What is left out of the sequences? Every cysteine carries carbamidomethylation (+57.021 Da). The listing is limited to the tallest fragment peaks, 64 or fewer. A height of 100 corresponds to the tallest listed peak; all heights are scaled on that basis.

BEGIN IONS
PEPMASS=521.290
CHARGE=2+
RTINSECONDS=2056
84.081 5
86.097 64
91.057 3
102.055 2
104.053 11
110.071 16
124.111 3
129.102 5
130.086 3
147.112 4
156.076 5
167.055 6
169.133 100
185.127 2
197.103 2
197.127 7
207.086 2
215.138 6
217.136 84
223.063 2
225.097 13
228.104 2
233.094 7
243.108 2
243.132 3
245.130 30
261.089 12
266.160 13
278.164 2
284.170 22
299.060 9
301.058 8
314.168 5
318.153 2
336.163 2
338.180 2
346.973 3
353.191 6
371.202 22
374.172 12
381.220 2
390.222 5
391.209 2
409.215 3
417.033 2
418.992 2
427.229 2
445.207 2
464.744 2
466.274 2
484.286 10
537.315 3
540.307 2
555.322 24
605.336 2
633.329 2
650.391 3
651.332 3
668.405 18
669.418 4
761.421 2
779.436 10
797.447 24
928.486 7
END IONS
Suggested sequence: LMEIALSHK 0.99
Mods: none
Elemental formula: C46H80N12O13S
Monoisotopic mass: 1040.5689 Da
Matched intensity: 72%
Backbone bonds with an ion: 8 of 8
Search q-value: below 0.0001
From protein: Uncharacterized protein (NITMOv2_3620, A0A0K2GHC3)
Location: 202-210
Taxon: Nitrospira moscoviensis
Explained peaks: {"84.081": "K-NH3 immonium", "86.097": "L/I immonium", "102.055": "E immonium", "104.053": "M immonium", "110.071": "H immonium", "129.102": "y1-H2O", "130.086": "y1-NH3", "147.112": "y1", "185.127": "internal IA", "197.103": "internal SH-CO", "207.086": "internal SH-H2O", "215.138": "internal EI-CO", "217.136": "a2", "225.097": "internal SH", "233.094": "internal ME-CO", "243.132": "internal EI", "245.130": "b2", "261.089": "internal ME", "266.160": "y2-H2O", "278.164": "y5^2", "284.170": "y2", "314.168": "internal EIA", "338.180": "internal LSH", "353.191": "y3-H2O", "371.202": "y3", "374.172": "b3", "390.222": "y7-H2O^2", "409.215": "internal ALSH", "445.207": "internal MEIA", "464.744": "y8^2", "466.274": "y4-H2O", "484.286": "y4", "537.315": "y5-H2O", "555.322": "y5", "650.391": "y6-H2O", "668.405": "y6", "779.436": "y7-H2O", "797.447": "y7", "928.486": "y8"}

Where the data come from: The sample originates from Nitrospira moscoviensis. Sample conditions: run type: fraction series; strain: M-1; genome: NZ_CP011801.1; material: cells; medium: NOB mineral salts medium with nitrite; setting: membrane bioreactor, steady state; extract: soluble protein fraction, high pH reversed-phase fractionated; fraction: high pH fraction 6. Protease for the digest: trypsin. Spectra were acquired on Q Exactive.